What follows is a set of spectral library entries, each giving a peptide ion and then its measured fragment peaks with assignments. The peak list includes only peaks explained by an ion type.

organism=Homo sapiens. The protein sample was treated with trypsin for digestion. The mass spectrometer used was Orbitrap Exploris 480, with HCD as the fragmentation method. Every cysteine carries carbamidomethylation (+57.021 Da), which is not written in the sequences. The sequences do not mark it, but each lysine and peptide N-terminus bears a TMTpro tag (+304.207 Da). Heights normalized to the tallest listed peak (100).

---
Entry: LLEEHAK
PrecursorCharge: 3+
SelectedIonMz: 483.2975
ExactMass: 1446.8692
mz: [110.071, 181.109, 209.104, 249.098, 267.110, 305.215, 330.212, 385.729, 390.303, 418.298, 451.319, 463.769, 499.282, 503.387, 515.798, 522.357, 531.382, 632.430, 659.415, 660.425, 761.472, 771.458, 788.462, 789.466]
intensity: [100, 3, 4, 5, 5, 13, 11, 3, 9, 38, 35, 10, 4, 3, 4, 62, 22, 6, 12, 39, 10, 3, 5, 43]
annotation: ["H immonium", "HA-28 internal", "HA internal", "EH-18 internal", "EH internal", "whole tag", "y3^2+", "y4-18^2+", "a1", "b1", "y1", "b5^2+", "b6^2+", "a2", "y6^2+", "y2", "b2", "a3", "y3", "b3", "a4", "b4-18", "y4", "b4"]
Conf.: 99%